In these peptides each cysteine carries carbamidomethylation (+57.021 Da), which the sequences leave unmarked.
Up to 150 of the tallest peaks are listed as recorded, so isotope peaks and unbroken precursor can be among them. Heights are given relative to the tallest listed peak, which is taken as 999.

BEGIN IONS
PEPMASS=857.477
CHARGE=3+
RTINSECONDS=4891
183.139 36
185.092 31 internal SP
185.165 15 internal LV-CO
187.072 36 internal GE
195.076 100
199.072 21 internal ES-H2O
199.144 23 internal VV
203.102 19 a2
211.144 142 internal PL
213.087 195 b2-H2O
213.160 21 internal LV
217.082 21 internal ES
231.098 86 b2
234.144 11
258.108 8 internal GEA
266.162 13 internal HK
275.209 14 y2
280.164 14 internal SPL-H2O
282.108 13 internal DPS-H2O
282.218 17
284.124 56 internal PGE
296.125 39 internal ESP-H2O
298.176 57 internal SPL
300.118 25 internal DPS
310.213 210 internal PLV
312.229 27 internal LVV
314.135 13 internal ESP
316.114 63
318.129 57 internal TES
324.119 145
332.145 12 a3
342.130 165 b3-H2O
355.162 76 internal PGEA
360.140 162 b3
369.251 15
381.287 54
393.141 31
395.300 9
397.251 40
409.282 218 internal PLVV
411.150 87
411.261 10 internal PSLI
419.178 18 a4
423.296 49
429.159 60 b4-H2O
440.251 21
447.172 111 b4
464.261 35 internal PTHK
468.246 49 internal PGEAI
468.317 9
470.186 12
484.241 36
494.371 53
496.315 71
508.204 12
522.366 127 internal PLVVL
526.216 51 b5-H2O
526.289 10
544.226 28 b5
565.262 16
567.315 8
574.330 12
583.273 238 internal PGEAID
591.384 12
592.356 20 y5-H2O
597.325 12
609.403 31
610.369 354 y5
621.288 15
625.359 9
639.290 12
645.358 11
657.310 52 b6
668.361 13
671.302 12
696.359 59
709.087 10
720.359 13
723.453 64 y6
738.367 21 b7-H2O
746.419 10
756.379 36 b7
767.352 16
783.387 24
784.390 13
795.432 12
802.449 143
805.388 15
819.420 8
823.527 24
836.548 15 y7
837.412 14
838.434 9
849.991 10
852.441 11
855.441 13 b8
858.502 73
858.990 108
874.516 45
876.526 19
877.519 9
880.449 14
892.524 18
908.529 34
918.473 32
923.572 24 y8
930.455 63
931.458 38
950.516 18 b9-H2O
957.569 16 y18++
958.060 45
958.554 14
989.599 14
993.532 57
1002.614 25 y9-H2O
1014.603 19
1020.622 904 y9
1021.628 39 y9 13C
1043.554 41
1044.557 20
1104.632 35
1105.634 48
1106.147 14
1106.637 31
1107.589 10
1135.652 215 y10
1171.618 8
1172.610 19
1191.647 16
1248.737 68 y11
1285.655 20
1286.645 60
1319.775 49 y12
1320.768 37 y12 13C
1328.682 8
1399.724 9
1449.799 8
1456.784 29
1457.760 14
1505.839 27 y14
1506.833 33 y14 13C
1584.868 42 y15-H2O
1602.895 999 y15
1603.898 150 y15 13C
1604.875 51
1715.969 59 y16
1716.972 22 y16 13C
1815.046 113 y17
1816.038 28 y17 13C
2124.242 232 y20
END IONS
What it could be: {"[Acetyl]-STESPLVVLPGEAIDPSLIPTHKK": "99%"}
Modifications: acetylation on the N-terminus | Elemental formula: C116H192N28O37 | Share of listed intensity explained: 71% | Bond coverage: 18 of 23 | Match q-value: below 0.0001 | Protein match: Ribosomal RNA-processing protein 40 (SMACR_01369, A0A8S8ZQW7) | Residues: 2-25 | Protein's organism: Sordaria macrospora | Precursor neutral mass: 2569.409 Da | Order taken from the database: S1-T2, G11-E12, P20-H22

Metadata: Organism(s): Sordaria macrospora. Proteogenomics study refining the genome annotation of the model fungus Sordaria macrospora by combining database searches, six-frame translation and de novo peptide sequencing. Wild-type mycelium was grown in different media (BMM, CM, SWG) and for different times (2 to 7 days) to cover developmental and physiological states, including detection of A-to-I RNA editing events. Conditions of this sample: strain: R19027 (wild type); genotype: wild type; genome: PRJNA391581; material: mycelium; time: 7 days; medium: BMM liquid medium; method: trypsin digestion, pH 8. Protease for the digest: trypsin.